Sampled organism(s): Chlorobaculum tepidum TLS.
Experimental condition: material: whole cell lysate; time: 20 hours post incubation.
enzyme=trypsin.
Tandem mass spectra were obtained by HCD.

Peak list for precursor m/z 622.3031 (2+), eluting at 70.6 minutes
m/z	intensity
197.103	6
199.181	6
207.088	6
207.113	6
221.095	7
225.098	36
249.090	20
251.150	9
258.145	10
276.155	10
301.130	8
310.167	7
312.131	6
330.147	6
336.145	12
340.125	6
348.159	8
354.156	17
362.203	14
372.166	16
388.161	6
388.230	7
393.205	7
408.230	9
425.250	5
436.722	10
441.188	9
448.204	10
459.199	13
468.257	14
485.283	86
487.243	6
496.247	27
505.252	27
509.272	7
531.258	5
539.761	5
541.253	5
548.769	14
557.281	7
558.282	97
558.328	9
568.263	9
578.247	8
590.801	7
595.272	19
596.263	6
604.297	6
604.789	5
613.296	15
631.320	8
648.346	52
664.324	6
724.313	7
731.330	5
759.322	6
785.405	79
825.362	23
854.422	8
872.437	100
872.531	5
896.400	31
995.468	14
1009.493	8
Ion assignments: SH-CO internal 197.103 | SH-H2O internal 207.088 | a2 207.113 | SH internal 225.098 | HY internal 301.130 | SHS internal 312.131 | b3-H2O 354.156 | b3 372.166 | SHY internal 388.161 | y4 388.230 | y7^2 393.205 | y8^2 436.722 | b4-H2O 441.188 | b4 459.199 | y5-NH3 468.257 | y5 485.283 | y9-H2O^2 496.247 | y9^2 505.252 | y10-H2O^2 539.761 | y10^2 548.769 | a5 568.263 | b5-H2O 578.247 | b5 596.263 | prec-H2O^2 613.296 | y6-NH3 631.320 | y6 648.346 | a6 731.330 | b6 759.322 | y7 785.405 | y8-H2O 854.422 | y8 872.437 | y9 1009.493
Putative peptide: FSHSHYPGGVR
Confidence: very strong, 99%
Runners-up: none close
PTMs: none
Monoisotopic mass: 1242.5894 Da
Error: +1.8 ppm
Share of listed intensity explained: 61%
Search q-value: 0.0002
Species: Chlorobaculum tepidum
Order not fixed by the main ion series: G8-R11